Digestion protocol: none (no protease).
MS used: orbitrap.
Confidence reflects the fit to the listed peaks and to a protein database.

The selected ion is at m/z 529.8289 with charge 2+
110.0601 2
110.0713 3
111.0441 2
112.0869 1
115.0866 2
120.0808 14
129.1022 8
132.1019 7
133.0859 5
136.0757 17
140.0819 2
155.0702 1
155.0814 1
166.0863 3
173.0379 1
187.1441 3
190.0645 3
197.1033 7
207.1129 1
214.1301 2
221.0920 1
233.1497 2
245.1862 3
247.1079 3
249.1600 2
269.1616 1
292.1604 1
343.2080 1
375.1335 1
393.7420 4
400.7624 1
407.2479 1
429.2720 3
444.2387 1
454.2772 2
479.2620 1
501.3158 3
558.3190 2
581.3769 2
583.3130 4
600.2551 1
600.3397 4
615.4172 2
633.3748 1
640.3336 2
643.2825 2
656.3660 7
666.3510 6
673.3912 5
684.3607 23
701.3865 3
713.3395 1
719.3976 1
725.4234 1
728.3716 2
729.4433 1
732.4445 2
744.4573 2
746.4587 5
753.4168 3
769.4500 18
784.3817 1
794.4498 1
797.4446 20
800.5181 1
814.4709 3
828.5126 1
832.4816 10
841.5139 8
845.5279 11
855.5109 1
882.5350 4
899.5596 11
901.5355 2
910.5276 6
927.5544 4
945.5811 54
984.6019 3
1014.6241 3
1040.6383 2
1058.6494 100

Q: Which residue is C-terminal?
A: Leucine or isoleucine, symbol L/I.

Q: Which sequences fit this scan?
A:
  GRVMRTLLL (prob. 99%)

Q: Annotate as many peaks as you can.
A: y1 (132.10) | y2 (245.19) | y5 (615.42) | y6 (746.46) | y7 (845.53) | y8 2+ (501.32) | b2 (214.13) | b4 (444.24) | b5 (600.34) | b6 (701.39) | b7 (814.47) | b8 (927.55) | y8-NH3 (984.60) | b2-NH3 (197.10) | b5-NH3 (583.31) | b5-NH3 2+ (292.16) | b6-NH3 (684.36) | b7-NH3 (797.44) | b8-NH3 (910.53) | a6 (673.39) | a8 (899.56) | parent (1058.65) | R-NH3 immonium (112.09)

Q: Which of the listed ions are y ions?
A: y1, y2, y5, y6, y7 and y8.

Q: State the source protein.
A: Transmembrane emp24 domain-containing protein 9 (TMED9, Q9BVK6), residues 19 to 27.

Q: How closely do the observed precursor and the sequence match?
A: Calculated m/z: 529.8288; error: +0.2 ppm.